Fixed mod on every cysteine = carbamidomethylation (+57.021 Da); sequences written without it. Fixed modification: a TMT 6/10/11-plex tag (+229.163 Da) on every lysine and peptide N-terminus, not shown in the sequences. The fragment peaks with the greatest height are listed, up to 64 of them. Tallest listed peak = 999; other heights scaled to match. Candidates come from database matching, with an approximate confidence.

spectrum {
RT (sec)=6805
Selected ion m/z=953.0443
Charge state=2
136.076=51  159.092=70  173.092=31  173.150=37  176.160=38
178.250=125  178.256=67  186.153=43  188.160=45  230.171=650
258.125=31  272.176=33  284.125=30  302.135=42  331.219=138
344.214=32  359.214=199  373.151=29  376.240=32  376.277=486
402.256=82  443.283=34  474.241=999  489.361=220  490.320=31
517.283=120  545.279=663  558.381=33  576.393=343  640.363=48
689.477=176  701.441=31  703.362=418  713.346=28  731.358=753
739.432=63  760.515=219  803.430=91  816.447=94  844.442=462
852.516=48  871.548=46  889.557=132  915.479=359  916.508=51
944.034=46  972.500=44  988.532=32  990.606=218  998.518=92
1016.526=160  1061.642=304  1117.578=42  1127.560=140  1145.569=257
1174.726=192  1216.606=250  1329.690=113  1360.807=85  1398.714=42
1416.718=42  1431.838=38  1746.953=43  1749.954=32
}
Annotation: 159.092 immonium W, 173.092 internal AT, 230.171 whole tag, 258.125 internal AW, 284.125 internal ATE-H2O, 302.135 internal ATE, 331.219 a1, 359.214 b1, 373.151 internal DAW, 376.277 y1, 474.241 b2, 489.361 y2, 517.283 a3, 545.279 b3, 558.381 y3-H2O, 576.393 y3, 689.477 y4, 703.362 a4, 713.346 b4-H2O, 731.358 b4, 760.515 y5, 816.447 a5, 844.442 b5, 871.548 y6-H2O, 889.557 y6, 915.479 b6, 944.034 parent-H2O++, 988.532 a7, 990.606 y7, 998.518 b7-H2O, 1016.526 b7, 1061.642 y8, 1117.578 a8, 1127.560 b8-H2O, 1145.569 b8, 1174.726 y9, 1216.606 b9, 1329.690 b10, 1360.807 y10, 1398.714 b11-H2O, 1416.718 b11, 1431.838 y11
First choice: EDAWLATEALSLK, secure
Mods: only the fixed ones
Mass error: +4.2 ppm
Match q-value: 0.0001
Protein: NH(3)-dependent NAD(+) synthetase (nadE, B8FWX5)
Position in protein: 70-82
Order taken from the database: none

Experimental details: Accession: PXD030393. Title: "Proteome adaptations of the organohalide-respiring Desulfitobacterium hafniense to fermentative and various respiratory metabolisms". Organism of origin: Desulfitobacterium hafniense DCB-2. Recorded for this sample: strain: DCB-2; material: cells; extract: OFF-Gel peptide fraction; fraction: 01. Proteolysis was carried out with trypsin. Fragmentation was carried out by HCD, with Orbitrap Fusion Lumos as the instrument.